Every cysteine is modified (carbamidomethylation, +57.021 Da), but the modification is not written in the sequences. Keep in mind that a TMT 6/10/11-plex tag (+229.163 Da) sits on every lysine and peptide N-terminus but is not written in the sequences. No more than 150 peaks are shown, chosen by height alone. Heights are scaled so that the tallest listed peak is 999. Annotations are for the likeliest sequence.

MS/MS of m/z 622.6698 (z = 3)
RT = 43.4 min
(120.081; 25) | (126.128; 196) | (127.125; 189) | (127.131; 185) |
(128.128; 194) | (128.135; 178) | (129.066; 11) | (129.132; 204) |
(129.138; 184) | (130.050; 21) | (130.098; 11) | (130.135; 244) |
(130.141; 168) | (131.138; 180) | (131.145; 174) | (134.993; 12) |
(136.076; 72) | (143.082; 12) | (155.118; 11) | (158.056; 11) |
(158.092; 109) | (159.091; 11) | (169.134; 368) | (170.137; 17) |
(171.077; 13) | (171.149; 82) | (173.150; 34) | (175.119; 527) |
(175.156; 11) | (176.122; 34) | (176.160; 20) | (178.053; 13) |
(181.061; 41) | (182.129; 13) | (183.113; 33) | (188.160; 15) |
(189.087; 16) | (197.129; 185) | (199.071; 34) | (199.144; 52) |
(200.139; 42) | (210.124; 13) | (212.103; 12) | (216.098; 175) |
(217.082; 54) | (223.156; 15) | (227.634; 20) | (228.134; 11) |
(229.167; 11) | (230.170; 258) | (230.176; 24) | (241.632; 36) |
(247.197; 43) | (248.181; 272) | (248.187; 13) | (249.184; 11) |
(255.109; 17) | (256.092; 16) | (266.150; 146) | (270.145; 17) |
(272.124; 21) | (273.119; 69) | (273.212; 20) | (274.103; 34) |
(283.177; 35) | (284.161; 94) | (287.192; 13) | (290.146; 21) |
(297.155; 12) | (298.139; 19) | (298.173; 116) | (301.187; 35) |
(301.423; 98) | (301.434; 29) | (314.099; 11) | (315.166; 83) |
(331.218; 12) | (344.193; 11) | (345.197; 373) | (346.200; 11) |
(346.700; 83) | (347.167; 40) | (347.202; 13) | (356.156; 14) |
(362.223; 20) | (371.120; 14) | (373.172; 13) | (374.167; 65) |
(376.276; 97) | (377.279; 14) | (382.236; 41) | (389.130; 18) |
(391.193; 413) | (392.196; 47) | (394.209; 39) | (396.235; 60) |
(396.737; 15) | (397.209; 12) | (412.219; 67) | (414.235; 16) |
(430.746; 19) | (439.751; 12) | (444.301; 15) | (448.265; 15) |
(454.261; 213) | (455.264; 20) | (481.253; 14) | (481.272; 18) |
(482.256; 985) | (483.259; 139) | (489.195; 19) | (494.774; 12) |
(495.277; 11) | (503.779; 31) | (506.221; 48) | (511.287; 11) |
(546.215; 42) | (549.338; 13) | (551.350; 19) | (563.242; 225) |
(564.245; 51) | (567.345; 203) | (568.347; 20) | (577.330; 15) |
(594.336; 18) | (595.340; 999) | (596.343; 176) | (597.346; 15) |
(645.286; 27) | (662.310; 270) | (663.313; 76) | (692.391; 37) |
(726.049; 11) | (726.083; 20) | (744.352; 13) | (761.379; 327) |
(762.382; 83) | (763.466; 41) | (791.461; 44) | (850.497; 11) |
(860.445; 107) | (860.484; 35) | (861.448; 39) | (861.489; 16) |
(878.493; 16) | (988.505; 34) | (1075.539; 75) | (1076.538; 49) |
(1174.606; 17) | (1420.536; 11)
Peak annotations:
  175.119 y1
  290.146 y2
  391.193 y3
  506.221 y4
  563.242 y5
  662.310 y6
  761.379 y7
  860.445 y8
  988.505 y9
  1075.539 y10
  1174.606 y11
  345.197 b1
  482.256 b2
  241.632 b2++
  595.340 b3
  298.173 b3++
  692.391 b4
  346.700 b4++
  791.461 b5
  396.235 b5++
  878.493 b6
  439.751 b6++
  503.779 b7++
  158.092 y1-NH3
  273.119 y2-NH3
  374.167 y3-NH3
  489.195 y4-NH3
  546.215 y5-NH3
  645.286 y6-NH3
  744.352 y7-NH3
  577.330 b3-H2O
  860.484 b6-H2O
  430.746 b6-H2O++
  494.774 b7-H2O++
  594.336 b9-NH3++
  454.261 a2
  567.345 a3
  763.466 a5
  850.497 a6
  169.134 int(PV-CO)
  171.149 int(VV-CO)
  189.087 int(DT-CO)
  197.129 int(PV)
  199.071 int(DT-H2O)
  199.144 int(VV)
  200.139 int(QV-CO)
  216.098 int(SQ)
  217.082 int(DT)
  228.134 int(QV)
  256.092 int(GDT-H2O)
  266.150 int(PVS-H2O)
  272.124 int(VGD)
  274.103 int(GDT)
  284.161 int(PVS)
  297.155 int(VSQ-H2O)
  315.166 int(VSQ)
  373.172 int(VGDT)
  389.130 int(GDTD)
  412.219 int(PVSQ)
  414.235 int(VSQV)
  511.287 int(PVSQV)
  230.170 intact tag
  126.128 tag reporter
  127.125 tag reporter
  127.131 tag reporter
  128.128 tag reporter
  128.135 tag reporter
  129.132 tag reporter
  129.138 tag reporter
  130.135 tag reporter
  130.141 tag reporter
  131.138 tag reporter
  131.145 tag reporter
  170.137 int(PV-CO) 13C
  176.122 y1 13C
  346.200 b1 13C
  347.202 b4++ 13C
  392.196 y3 13C
  396.737 b5++ 13C
  455.264 a2 13C
  483.259 b2 13C
  495.277 b7-H2O++ 13C
  564.245 y5 13C
  568.347 a3 13C
  596.343 b3 13C
  597.346 b3 13C2
  663.313 y6 13C
  762.382 y7 13C
  861.448 y8 13C
  861.489 b6-H2O 13C
  1076.538 y10 13C
Ranking:
- DHLPVSQVVVGDTDR, almost certain, 99%
PTMs: only the fixed ones; Chemical formula: C77[13C]4H133N22[15N]O27; Calculated mass: 1864.9846 Da; Mass error: +1.6 ppm; Matched intensity: 87%; Bond coverage: 14 of 14; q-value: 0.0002; Taxon: Mus musculus; Neutral mass: 1864.988 Da; Stretches of unproven order: none

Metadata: The sample was prepared from Mus musculus. Conditions of this sample: run type: fraction series; material: hippocampus; time: 12 months of age; extract: RIPA-insoluble fraction (8 M urea, 2% SDS); tmt mix: wild type and N40K transgenic; fraction: 33. The protease used was trypsin. Acquisition details: instrument Q Exactive HF, fragmentation HCD.